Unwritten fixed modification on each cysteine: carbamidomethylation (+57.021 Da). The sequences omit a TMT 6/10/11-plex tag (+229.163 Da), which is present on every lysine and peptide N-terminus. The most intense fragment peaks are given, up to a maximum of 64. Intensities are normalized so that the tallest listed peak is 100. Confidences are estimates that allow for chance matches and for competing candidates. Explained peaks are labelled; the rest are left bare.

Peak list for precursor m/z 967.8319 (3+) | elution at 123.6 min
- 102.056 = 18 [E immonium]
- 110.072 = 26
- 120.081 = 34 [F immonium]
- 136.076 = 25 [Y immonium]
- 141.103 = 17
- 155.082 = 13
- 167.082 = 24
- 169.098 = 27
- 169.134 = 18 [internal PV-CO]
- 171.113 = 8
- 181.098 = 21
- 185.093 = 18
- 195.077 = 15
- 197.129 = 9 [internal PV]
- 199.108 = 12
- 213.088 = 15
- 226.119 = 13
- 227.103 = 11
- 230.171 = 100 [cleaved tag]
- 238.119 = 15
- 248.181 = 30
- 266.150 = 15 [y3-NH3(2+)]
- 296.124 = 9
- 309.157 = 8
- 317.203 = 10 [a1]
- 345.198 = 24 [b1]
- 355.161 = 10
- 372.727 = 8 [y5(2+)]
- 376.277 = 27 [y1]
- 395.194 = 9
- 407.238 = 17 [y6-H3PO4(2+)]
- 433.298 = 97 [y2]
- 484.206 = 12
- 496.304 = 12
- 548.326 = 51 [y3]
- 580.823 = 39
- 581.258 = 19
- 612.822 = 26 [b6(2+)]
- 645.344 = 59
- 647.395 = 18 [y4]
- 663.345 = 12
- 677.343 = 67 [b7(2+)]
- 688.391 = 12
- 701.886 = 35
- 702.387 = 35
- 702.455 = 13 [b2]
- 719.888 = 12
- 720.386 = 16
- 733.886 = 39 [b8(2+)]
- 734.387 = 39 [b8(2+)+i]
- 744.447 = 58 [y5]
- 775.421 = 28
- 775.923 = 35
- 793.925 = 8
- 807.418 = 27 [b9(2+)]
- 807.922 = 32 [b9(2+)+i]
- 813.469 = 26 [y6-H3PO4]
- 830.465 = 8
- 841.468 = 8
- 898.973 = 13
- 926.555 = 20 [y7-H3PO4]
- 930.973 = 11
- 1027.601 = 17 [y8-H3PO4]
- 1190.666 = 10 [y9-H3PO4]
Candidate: DKPM[Oxidation]YDEIFYTLS[Phospho]PVDGK
Chance of being right: 0.99
Formula: C121[13C]12H205N23[15N]3O41PS | Calculated mass: 2900.4528 Da | Precursor error: +7.3 ppm | Bond coverage: 11 of 17 | Protein: EH domain-containing protein 3 (Ehd3, Q9QXY6) | Protein positions: 444-461 | Precursor neutral mass: 2900.474 Da | Order taken from the database: P3-D6, Y10-S13

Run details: Organism: Mus musculus. Experimental condition: method: TMT labelled, phosphopeptide enrichment, LC-MS/MS. Proteins were digested with trypsin. Fragmentation was carried out by HCD.